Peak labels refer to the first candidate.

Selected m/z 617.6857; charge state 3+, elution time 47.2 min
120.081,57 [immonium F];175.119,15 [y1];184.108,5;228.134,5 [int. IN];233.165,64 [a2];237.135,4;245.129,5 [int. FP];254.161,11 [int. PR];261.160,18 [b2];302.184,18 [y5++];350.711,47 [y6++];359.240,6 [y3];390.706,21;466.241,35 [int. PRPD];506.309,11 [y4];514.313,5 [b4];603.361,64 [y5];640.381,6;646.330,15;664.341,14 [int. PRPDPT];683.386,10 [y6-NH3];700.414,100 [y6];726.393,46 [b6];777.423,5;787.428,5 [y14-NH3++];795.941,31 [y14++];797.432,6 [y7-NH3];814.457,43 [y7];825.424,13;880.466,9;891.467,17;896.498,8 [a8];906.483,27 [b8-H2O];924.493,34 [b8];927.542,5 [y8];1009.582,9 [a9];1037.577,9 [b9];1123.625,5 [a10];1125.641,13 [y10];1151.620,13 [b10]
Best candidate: LFPRPDPTINPPFLAR
Est. probability: 0.99
Modifications: none | Precursor mass error: +8.1 ppm | Intensity explained: 89% | Backbone bonds with an ion: 10 of 15 | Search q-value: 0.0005 | Measured neutral mass: 1850.035 Da | Order not fixed by the main ion series: L1-F2, P3-R4, P5-D6, P7-T8, L14-A15

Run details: Palaeoproteomic analysis of the ground layer of canvas paintings from the Danish Golden Age, to identify the protein-based materials used. Samples from ten paintings were digested and measured by LC-MS/MS alongside laboratory blanks, and the data were also processed with a metabolomics workflow. Canvas samples extracted in GuHCl/TCEP/CAA/Tris at 80°C, LysC then trypsin digestion, C18 stage-tip cleanup; nanoLC C18 77 min gradient, DDA on Q Exactive HF (pilot top12, main top10) or Q Exactive HF-X. Experimental condition: material: painting ground layer (canvas). Protease for the digest: trypsin. Spectra were recorded on Q Exactive HF using HCD fragmentation.